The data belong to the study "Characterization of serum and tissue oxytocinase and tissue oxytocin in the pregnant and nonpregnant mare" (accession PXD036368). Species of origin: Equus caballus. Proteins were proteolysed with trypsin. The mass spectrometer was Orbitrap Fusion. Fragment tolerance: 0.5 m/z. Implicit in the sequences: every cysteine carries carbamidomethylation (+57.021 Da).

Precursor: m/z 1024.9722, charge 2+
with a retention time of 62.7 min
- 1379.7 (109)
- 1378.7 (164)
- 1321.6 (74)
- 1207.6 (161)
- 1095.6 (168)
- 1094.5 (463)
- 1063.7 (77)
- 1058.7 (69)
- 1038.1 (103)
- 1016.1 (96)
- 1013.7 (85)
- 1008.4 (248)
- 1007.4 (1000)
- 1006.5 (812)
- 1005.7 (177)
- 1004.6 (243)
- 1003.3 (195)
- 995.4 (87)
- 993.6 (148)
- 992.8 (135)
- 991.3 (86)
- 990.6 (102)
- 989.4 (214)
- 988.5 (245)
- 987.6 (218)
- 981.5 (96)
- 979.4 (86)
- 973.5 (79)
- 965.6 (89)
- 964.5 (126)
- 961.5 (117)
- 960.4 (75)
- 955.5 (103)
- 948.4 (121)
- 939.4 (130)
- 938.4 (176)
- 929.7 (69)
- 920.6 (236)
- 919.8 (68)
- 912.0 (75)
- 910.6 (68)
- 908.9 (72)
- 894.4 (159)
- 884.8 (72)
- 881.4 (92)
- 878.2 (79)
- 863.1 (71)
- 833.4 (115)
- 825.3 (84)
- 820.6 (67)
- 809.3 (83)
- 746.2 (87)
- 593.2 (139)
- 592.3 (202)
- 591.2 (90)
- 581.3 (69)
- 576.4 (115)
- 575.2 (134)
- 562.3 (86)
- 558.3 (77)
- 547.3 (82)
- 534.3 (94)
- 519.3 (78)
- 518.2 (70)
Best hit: FFDNFGNLSSSSAIM[Oxidation]GNPK
Conf.: 0.99
Competing matches: n/a
Theoretical neutral mass: 2047.9309 Da
Precursor mass error: -0.5 ppm
Intensity explained: 38%
Backbone bonds with an ion: 10 of 18
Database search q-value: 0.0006
Protein: Globin B1 (LOC100068926, F6RF57)
Location: 42-60
Protein's organism: Equus caballus
Measured neutral mass: 2047.930 Da
Fragment matches:
- y5, 562.3
- y8, 833.4
- y9, 920.6
- y10, 1007.4
- y11, 1094.5
- y12, 1207.6
- y13, 1321.6
- y14, 1378.7
- y16^2, 820.6
- y17^2, 878.2
- b8, 955.5
- b7-17, 825.3
- b8-17, 938.4
- precursor-18^2, 1016.1
- b8-17+i, 939.4
- y10+i, 1008.4
- y11+i, 1095.6
- y14+i, 1379.7